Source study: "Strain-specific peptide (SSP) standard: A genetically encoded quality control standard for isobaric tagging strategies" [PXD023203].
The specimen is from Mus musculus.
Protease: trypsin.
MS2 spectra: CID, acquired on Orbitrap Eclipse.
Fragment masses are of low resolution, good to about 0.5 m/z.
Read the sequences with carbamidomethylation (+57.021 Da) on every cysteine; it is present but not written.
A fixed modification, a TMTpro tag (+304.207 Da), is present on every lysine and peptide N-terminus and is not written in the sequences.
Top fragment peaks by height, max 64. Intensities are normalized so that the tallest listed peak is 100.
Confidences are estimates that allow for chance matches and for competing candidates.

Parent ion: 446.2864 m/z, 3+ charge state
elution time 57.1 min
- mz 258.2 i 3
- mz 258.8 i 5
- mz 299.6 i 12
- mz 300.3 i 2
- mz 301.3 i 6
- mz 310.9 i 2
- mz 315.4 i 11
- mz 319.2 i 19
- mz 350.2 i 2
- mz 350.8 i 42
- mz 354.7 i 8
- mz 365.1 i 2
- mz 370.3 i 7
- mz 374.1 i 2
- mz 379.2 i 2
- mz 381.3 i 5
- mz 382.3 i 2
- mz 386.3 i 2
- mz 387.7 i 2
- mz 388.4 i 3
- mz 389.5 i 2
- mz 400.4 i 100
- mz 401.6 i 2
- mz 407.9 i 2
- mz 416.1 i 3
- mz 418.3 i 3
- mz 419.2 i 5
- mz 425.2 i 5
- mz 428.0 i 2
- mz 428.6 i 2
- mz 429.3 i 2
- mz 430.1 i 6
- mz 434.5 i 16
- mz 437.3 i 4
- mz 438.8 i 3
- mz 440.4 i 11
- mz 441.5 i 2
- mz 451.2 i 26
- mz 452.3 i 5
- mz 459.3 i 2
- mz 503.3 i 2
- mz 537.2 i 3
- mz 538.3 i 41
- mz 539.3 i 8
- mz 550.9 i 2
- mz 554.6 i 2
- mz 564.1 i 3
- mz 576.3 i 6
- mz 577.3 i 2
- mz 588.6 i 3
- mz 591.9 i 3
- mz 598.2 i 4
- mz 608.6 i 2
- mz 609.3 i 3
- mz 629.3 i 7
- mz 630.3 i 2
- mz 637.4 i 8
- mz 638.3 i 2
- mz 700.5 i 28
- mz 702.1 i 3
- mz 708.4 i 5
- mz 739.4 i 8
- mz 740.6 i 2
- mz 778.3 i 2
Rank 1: NPLAVSK 98%
Mods: only the fixed ones
Monoisotopic mass: 1335.8371 Da
Precursor mass error: +0.2 ppm
Share of listed intensity explained: 67%
Bond coverage: 5 of 6
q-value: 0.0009
Peaks accounted for: 315.4 (b3++), 319.2 (y3++), 350.8 (b4++), 354.7 (y4++), 400.4 (b5++), 419.2 (b1), 440.4 (precursor-H2O+++), 451.2 (y1), 452.3 (y1 13C), 538.3 (y2), 539.3 (y2 13C), 629.3 (b3), 630.3 (b3 13C), 637.4 (y3), 638.3 (y3 13C), 700.5 (b4), 708.4 (y4)